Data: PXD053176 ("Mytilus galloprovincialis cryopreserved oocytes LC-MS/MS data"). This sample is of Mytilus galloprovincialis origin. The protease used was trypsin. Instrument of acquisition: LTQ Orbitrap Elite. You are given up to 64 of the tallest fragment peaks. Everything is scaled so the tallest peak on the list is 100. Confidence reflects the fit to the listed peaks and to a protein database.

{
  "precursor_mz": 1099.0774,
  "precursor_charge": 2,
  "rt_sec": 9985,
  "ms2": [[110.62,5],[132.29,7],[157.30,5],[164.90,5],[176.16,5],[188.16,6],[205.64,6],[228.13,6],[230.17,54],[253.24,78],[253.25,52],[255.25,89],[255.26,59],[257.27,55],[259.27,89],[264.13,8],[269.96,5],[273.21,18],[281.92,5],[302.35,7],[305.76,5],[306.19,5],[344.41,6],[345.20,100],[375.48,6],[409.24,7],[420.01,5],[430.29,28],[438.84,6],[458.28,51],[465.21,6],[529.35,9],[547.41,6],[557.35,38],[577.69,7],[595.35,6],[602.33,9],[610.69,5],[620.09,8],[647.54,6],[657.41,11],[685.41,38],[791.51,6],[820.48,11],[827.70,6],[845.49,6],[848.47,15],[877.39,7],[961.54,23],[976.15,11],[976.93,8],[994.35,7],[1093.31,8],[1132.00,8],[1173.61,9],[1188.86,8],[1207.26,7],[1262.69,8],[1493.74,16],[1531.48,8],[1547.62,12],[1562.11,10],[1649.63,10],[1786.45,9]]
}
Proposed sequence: (+229.16)-DIVQYIC(+57.02)DK(+229.16)EDVIE
Confidence: high, 90%
Elemental formula: C91[13C]8H159N19[15N]2O32S; Mass error: +0.6 ppm; Matched intensity: 32%; Cleavages seen: 5 of 13; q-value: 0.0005; Taxon: Mytilus galloprovincialis; Neutral mass: 2196.140 Da
Assignments:
  345.20 b1
  458.28 b2
  557.35 b3
  685.41 b4
  848.47 b5
  430.29 a2
  529.35 a3
  657.41 a4
  820.48 a5
  602.33 int(DK(+229.16)E)
  230.17 cleaved tag